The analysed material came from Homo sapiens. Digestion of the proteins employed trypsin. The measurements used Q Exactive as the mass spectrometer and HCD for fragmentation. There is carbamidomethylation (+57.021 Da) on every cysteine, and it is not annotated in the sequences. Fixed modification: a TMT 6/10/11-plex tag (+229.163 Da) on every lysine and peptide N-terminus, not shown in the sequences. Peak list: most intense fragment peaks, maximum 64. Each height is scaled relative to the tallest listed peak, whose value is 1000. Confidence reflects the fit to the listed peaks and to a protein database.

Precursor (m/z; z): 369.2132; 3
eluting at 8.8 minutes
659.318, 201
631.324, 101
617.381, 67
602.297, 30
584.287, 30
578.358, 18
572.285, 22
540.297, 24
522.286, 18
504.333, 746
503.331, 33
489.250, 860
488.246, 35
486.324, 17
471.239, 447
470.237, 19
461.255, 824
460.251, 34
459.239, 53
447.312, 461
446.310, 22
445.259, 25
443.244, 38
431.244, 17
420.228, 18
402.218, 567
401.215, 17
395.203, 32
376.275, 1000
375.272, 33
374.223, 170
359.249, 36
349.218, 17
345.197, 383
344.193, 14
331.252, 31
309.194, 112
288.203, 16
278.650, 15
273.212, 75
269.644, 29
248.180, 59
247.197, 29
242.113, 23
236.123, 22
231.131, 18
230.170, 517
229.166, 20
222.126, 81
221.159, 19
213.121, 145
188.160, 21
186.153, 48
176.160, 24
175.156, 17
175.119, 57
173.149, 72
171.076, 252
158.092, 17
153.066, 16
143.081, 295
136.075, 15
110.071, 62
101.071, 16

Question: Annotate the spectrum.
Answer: [(143.08, "int. P[+15.9949]G-CO"), (171.08, "int. P[+15.9949]G"), (230.17, "tag ion"), (242.11, "int. P[+15.9949]GA"), (309.19, "y4++"), (344.19, "y5-NH3++"), (345.20, "b1"), (359.25, "y1-NH3"), (374.22, "a2"), (376.28, "y1"), (402.22, "b2"), (447.31, "y2"), (461.26, "a3"), (471.24, "b3-H2O"), (486.32, "y3-H2O"), (489.25, "b3"), (504.33, "y3"), (584.29, "b4-H2O"), (602.30, "b4"), (617.38, "y4"), (631.32, "a5"), (659.32, "b5")]

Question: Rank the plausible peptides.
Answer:
* DGSP[+15.9949]GAK (confidence 90%)

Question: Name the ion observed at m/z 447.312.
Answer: Ion y2 is the peak at m/z 447.312: the last 2 residues (AK), charge 1+.